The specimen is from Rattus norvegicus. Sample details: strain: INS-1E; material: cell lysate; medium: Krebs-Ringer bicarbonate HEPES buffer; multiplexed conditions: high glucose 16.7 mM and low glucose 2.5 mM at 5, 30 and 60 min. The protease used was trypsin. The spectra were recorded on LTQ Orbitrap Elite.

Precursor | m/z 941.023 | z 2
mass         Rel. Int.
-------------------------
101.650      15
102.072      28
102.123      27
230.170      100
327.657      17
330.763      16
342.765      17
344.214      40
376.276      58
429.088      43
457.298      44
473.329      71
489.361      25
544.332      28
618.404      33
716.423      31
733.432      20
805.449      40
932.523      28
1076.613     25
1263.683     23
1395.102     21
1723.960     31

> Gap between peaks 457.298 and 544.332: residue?
The gap amounts to 87.034; the matching residue is serine (S) at residue mass 87.032.

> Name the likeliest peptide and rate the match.
- [TMT6plex]-NLSFNITEDELK[TMT6plex] (confident)

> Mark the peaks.
230.17 → intact tag
344.21 → b1
376.28 → y1
457.30 → b2
489.36 → y2
544.33 → b3
618.40 → y3
733.43 → y4
805.45 → b5
1076.61 → y7

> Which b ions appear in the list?
b1, b2, b3 and b5.

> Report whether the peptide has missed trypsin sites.
No missed sites.

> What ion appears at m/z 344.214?
Peak at m/z 344.214, assigned b1: the first residue (N), charge 1+.